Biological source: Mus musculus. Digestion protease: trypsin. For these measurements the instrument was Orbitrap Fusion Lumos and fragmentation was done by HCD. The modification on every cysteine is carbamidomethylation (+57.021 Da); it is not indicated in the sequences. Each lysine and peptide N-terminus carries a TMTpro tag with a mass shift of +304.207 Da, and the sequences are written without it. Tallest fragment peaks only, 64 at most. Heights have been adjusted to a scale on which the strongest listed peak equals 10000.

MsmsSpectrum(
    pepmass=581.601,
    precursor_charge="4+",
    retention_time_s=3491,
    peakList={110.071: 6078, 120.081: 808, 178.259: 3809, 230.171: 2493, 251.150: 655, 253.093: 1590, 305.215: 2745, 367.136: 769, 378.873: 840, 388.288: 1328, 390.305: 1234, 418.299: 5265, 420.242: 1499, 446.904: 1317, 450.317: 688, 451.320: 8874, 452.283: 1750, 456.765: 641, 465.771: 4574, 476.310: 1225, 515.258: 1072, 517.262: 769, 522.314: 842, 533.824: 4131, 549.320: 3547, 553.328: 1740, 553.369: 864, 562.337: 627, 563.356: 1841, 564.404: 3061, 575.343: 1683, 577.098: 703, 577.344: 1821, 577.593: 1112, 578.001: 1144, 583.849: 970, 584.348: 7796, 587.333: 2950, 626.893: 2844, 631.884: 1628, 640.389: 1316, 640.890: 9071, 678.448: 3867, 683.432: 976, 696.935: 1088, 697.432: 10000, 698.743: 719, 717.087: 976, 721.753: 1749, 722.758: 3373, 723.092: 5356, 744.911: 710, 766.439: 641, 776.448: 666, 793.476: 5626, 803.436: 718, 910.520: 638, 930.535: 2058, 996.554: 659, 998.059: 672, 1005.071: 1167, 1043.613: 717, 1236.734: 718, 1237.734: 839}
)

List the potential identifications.
DVKDTILHDNLK (99%)

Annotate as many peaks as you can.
{"110.071": "imm. H", "251.150": "LH internal", "253.093": "HD internal", "305.215": "cleaved tag", "367.136": "HDN internal", "420.242": "b1", "451.320": "y1", "456.765": "y5-H2O²⁺", "465.771": "y5²⁺", "476.310": "b3²⁺", "522.314": "y6²⁺", "533.824": "b4²⁺", "549.320": "b9³⁺", "564.404": "y2", "575.343": "b5-H2O²⁺", "577.098": "prec-H2O⁴⁺", "577.344": "prec-NH3⁴⁺", "577.593": "prec-NH3⁴⁺ 13C", "584.348": "b5²⁺", "587.333": "b10³⁺", "631.884": "b6-H2O²⁺", "640.890": "b6²⁺", "678.448": "y3", "697.432": "b7²⁺", "776.448": "y4-NH3", "793.476": "y4", "930.535": "y5", "1043.613": "y6"}

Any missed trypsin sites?
Cleavage did not occur after K3; the total is 1.

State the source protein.
Guanine nucleotide-binding protein subunit alpha-13 (Gna13, P27601), residues 361 to 372.

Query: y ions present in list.
y1, y2, y3, y4, y5 and y6.